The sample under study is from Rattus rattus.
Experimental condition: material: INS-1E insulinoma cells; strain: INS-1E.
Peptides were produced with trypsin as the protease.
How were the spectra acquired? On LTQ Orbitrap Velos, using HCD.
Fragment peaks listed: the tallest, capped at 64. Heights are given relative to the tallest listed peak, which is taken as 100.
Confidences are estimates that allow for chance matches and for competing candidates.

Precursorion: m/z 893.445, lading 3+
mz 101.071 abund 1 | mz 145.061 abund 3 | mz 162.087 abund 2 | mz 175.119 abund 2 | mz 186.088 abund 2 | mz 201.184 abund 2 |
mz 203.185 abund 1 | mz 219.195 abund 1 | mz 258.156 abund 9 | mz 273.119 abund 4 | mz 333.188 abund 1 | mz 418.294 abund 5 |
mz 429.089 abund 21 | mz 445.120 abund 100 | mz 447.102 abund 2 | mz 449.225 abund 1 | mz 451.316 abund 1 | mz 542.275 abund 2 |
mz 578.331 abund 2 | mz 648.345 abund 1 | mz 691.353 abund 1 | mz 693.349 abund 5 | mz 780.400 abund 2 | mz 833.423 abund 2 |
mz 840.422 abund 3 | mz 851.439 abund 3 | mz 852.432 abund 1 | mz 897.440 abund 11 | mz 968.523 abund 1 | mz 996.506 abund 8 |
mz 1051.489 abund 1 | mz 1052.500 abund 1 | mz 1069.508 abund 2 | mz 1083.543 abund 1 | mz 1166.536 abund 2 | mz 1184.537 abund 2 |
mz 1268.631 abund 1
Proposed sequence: [+304.2054]-LC[+57.0215]DFGVSGQLIDSMANSFVGTR (confidence 99%)
Modifications: an iTRAQ 8-plex tag on the N-terminus and carbamidomethylation on C2
Matched intensity: 35%
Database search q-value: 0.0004
Stretches of unproven order: G8-Q9, S13-M14, N16-V19, G20-T21
Fragment annotation: [(897.440, "b5"), (258.156, "y2-H2O"), (996.506, "b6"), (693.349, "b3"), (418.294, "b1"), (273.119, "SGQ internal"), (840.422, "b4"), (851.439, "y8"), (780.400, "y7"), (1166.536, "y11-H2O"), (1184.537, "y11"), (833.423, "y8-H2O"), (175.119, "y1"), (1069.508, "y10"), (578.331, "b2"), (968.523, "a6"), (333.188, "y3"), (1083.543, "b7"), (852.432, "y8 iso1"), (1268.631, "b9"), (1052.500, "y10-H2O iso1"), (1051.489, "y10-H2O"), (101.071, "Q immonium"), (648.345, "y6-H2O")]